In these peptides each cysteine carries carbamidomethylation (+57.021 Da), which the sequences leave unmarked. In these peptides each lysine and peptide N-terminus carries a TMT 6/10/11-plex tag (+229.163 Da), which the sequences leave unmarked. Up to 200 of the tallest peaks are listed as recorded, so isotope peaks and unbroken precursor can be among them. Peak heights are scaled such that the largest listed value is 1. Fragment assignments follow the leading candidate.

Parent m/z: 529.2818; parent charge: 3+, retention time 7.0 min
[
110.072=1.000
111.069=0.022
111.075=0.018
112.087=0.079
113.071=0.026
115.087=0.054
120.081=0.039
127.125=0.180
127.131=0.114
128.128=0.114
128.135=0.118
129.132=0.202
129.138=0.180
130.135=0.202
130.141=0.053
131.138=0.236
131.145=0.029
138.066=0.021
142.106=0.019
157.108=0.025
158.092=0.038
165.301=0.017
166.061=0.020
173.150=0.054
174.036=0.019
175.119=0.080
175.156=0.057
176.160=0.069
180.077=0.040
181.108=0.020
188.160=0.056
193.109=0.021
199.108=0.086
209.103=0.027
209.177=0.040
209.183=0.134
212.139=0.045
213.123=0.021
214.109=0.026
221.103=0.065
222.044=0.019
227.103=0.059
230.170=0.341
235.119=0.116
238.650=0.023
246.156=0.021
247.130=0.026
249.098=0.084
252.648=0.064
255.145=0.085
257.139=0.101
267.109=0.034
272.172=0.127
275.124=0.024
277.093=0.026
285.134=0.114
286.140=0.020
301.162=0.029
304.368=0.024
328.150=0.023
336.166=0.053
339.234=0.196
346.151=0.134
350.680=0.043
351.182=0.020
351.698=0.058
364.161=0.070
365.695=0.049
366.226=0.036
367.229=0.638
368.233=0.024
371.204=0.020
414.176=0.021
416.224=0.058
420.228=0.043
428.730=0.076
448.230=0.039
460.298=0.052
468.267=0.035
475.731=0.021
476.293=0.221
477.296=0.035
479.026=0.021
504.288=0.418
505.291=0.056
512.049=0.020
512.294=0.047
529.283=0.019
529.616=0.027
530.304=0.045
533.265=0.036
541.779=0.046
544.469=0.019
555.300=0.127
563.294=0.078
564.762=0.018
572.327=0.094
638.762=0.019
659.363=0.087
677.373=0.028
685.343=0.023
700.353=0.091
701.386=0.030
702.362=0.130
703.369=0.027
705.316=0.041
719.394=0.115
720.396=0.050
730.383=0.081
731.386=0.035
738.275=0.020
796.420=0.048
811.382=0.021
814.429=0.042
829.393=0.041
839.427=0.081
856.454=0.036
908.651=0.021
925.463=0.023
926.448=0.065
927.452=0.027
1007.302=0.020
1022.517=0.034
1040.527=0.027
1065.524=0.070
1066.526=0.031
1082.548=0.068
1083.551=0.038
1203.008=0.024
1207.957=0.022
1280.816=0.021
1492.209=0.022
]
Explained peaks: 175.119 y1 +R | 272.172 y2 +P | 572.327 y5 +SGR | 719.394 y6 +F | 856.454 y7 +H | 428.730 y7^2+ | 1082.548 y9 +PE | 541.779 y9^2+ | 367.229 b1 +H | 504.288 b2 +H | 252.648 b2^2+ | 730.383 b4 +PE | 365.695 b4^2+ | 157.108 y1-H2O | 158.092 y1-NH3 | 255.145 y2-NH3 | 468.267 y4-NH3 | 555.300 y5-NH3 | 701.386 y6-H2O | 702.362 y6-NH3 | 839.427 y7-NH3 | 1065.524 y9-NH3 | 533.265 y9-NH3^2+ | 339.234 a1 | 476.293 a2 | 529.283 prec^3+ | 199.108 internal PE-CO | 227.103 internal PE | 235.119 internal HP | 249.098 internal EH-H2O | 257.139 internal HF-CO | 267.109 internal EH | 285.134 internal HF | 301.162 internal SGR | 346.151 internal HPE-H2O | 364.161 internal HPE | 414.176 internal EHF | 448.230 internal FSGR | 110.072 imm. H | 112.087 imm. R-NH3 | 120.081 imm. F | 230.170 whole tag | 127.125 reporter ion | 127.131 reporter ion | 128.128 reporter ion | 128.135 reporter ion | 129.132 reporter ion | 129.138 reporter ion | 130.135 reporter ion | 130.141 reporter ion | 131.138 reporter ion | 131.145 reporter ion | 111.075 imm. H iso1 | 286.140 internal HF iso1 | 368.233 b1 iso1 | 477.296 a2 iso1 | 505.291 b2 iso1 | 529.616 prec^3+ iso1 | 703.369 y6-NH3 iso1 | 720.396 y6 iso1 | 731.386 b4 iso1 | 1066.526 y9-NH3 iso1 | 1083.551 y9 iso1
Likeliest peptide: HHPEHFSGRPR [99%]
Modifications: only the fixed ones; Monoisotopic mass: 1584.8225 Da; Matched intensity: 74%; Bond coverage: 7 of 10; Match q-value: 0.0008; Species: Homo sapiens; Precursor neutral mass: 1584.824 Da; Order not shown by the fragments: P3-E4, S7-R9

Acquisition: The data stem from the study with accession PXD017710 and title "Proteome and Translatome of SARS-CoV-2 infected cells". Material from Homo sapiens was analysed. The sample: run type: fraction series; material: cells; fraction: 7. Peptides were generated by digestion with trypsin. The instrument was Q Exactive HF, and the fragmentation method was HCD.